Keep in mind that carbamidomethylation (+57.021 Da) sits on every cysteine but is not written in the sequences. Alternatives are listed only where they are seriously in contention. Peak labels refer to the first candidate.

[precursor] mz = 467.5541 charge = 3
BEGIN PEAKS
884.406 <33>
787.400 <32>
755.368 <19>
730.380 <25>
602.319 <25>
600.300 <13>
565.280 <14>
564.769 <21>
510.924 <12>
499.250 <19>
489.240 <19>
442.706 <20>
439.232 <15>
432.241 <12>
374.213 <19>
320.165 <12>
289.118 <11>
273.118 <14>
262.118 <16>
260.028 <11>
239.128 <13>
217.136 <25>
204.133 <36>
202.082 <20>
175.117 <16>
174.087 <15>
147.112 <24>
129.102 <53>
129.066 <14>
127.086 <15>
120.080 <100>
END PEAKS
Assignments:
ion	m/z
y1	147.112
y2	204.133
y4	432.241
y7	755.368
y8	884.406
y8^2+	442.706
y9^2+	499.250
y10^2+	564.769
b2	202.082
b3	273.118
y1-H2O	129.102
a2	174.087
Potential peptides:
  NSAMLEGEHLDGK [almost certain, 99%]
Molecular formula: C57H93N17O22S
Mass error: +0.2 ppm
Matched intensity: 41%
Backbone bonds with an ion: 8 of 12
Source protein: Glucosidase II subunit alpha (aagr-3, Q20239)
Stretches of unproven order: N1-S2, G7-H9, L10-D11

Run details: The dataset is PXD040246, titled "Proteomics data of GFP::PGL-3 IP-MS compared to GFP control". Sample from Caenorhabditis elegans. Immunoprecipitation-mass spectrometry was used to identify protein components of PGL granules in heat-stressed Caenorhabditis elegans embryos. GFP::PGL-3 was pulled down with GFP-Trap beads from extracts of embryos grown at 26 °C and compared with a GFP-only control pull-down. Sample details: material: embryos; treatment: heat stress (26 °C); extract: GFP-Trap immunoprecipitation. Proteins were subjected to digestion with trypsin. Instrument: Orbitrap Exploris 480 (fragmentation by HCD).